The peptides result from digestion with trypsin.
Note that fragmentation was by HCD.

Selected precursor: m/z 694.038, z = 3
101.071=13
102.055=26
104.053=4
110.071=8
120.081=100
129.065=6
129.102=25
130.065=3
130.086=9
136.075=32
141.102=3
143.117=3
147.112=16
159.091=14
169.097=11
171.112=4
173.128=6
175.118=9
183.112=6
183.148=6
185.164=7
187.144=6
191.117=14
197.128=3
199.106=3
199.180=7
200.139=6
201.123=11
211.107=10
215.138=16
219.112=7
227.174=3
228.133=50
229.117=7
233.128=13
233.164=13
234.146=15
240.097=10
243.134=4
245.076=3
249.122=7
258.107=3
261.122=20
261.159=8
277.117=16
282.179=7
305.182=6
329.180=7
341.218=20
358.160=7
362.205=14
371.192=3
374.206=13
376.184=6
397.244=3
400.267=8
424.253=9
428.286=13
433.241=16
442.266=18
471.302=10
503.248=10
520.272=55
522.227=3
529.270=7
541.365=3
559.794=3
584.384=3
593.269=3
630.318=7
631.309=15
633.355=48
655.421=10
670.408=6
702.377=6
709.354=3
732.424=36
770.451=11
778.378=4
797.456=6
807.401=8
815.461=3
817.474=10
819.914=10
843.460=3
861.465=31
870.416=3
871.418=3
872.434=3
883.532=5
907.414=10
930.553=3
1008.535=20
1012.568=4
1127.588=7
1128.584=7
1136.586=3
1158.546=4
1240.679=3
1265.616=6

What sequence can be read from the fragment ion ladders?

Precursor record: m/z 694.038 | charge 3+ | neutral mass 2079.092 Da.

We read the y series from the C-terminus, starting from water plus a proton (19.018):
y1 147.112: +128.094 = K
y2 234.146: +87.034 = S
y3 305.182: +71.036 = A
y4 362.205: +57.023 = G
y5 433.241: +71.036 = A
y6 520.272: +87.031 = S
y7 633.355: +113.083 = L/I
y8 732.424: +99.069 = V
y9 861.465: +129.041 = E
y10 1008.535: +147.070 = F
y11 1136.586: +128.051 = Q
Taking the last y ion from MH+ leaves 943.51 = residues left unassigned

With a proton (1.007) as the starting point, the b ladder from the N-terminus reads:
b2 228.133: +227.126 = a gap that could be A + R, or L/I + N, or Q + V
b3 341.218: +113.085 = L/I
b4 442.266: +101.048 = T
b6 702.377: +260.111 = a gap that could be L/I + M(+15.99), or P + Y
b7 815.461: +113.084 = L/I

b 815.461 plus y 1136.586 differs from the neutral mass plus two protons by 129.06 = E

Combined: <227.126>LT<260.111>LEQFEVLSAGASK. These steps give only the mass of each gap. Read L as L or I.

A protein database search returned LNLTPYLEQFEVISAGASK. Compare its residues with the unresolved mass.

The gap of 227.126 is LN, calculated 227.127.
The gap of 260.111 is PY, calculated 260.116.
The whole peptide comes to 2079.089 Da, against 2079.092 measured.

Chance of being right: 99%
Peaks accounted for: 101.07 [immonium Q]; 102.06 [immonium E]; 120.08 [immonium F]; 129.07 [int AG]; 129.10 [y1-H2O]; 130.09 [y1-NH3]; 136.08 [immonium Y]; 147.11 [y1]; 171.11 [int TP-CO]; 173.13 [int IS-CO]; 183.11 [int IS-H2O]; 187.14 [int LT-CO]; 197.13 [int LT-H2O]; 199.11 [int TP]; 200.14 [a2]; 201.12 [int IS]; 211.11 [b2-NH3]; 215.14 [int LT]; 228.13 [b2]; 229.12 [int EV]; 233.13 [int PY-CO]; 234.15 [y2]; 240.10 [int EQ-H2O]; 243.13 [int LE]; 249.12 [int FE-CO]; 258.11 [int EQ]; 261.12 [int PY]; 277.12 [int FE]; 305.18 [y3]; 329.18 [int NLT]; 341.22 [b3]; 362.21 [y4]; 371.19 [int LEQ]; 374.21 [int PYL]; 376.18 [int FEV]; 424.25 [b4-H2O]; 433.24 [y5]; 442.27 [b4]; 503.25 [y6-NH3]; 520.27 [y6]; 559.79 [y11-H2O++]; 631.31 [int PYLEQ]; 633.36 [y7]; 702.38 [b6]; 732.42 [y8]; 778.38 [int PYLEQF]; 797.46 [b7-H2O]; 815.46 [b7]; 819.91 [y15++]; 843.46 [y9-H2O]; 861.47 [y9]; 1008.54 [y10]; 1136.59 [y11]